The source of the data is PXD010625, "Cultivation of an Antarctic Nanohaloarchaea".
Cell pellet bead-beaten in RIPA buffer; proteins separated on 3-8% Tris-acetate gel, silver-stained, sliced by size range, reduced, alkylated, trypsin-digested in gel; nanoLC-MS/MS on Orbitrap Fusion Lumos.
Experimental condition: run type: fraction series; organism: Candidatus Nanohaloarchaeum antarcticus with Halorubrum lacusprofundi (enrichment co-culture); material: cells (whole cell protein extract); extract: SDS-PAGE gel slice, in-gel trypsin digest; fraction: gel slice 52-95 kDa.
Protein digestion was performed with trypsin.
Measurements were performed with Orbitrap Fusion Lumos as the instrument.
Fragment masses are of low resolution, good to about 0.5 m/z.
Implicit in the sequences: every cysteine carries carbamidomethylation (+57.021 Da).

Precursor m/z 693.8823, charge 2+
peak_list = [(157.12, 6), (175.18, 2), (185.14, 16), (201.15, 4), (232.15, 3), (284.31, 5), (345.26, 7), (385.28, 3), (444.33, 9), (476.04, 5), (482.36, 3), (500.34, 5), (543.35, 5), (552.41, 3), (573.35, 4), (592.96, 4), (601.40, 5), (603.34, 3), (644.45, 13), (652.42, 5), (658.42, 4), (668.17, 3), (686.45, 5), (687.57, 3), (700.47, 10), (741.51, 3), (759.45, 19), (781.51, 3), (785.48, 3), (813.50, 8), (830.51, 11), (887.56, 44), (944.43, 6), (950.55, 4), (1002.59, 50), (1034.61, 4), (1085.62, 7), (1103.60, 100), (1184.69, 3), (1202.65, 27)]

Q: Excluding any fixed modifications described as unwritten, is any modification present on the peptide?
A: No, nothing to report.

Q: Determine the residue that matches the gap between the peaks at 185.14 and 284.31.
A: That is a gap of 99.17, so it matches valine (V) (residue mass 99.07).

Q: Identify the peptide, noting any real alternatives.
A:
1. ALVTDGADTVVLGR (prob. 0.99)

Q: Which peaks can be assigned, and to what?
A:
175.18 y1
232.15 y2
345.26 y3
444.33 y4
543.35 y5
644.45 y6
759.45 y7
830.51 y8
887.56 y9
1002.59 y10
1103.60 y11
552.41 y11++
1202.65 y12
658.42 y13++
185.14 b2
284.31 b3
385.28 b4
500.34 b5
741.51 y7-H2O
813.50 y8-NH3
1085.62 y11-H2O
482.36 b5-H2O

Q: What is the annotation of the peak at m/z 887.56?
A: The peak at m/z 887.56 is assigned to y9, which represents the last 9 residues (GADTVVLGR), charge 1+.

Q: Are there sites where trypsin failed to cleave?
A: No, none.

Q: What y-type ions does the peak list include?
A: y1, y2, y3, y4, y5, y6, y7, y8, y9, y10, y11, y12 and y13.